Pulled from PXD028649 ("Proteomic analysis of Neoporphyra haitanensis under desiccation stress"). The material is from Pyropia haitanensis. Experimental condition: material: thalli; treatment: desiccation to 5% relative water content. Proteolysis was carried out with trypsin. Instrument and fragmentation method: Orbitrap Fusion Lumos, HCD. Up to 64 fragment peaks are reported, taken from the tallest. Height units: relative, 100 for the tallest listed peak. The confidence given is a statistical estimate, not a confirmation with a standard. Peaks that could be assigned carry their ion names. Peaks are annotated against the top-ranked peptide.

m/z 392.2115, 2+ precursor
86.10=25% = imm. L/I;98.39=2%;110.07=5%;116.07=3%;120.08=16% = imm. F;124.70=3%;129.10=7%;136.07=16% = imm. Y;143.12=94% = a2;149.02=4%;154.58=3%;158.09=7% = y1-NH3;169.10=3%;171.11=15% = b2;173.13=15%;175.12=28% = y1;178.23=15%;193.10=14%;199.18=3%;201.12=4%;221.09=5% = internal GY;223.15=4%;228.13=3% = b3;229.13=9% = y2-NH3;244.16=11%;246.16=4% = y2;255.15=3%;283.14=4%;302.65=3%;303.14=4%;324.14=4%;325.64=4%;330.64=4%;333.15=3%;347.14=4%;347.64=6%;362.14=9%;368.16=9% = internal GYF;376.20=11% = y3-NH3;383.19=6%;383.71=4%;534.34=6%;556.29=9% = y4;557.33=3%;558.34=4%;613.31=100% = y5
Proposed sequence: GLGYFAR
Confidence: favoured
Precursor neutral mass: 782.408 Da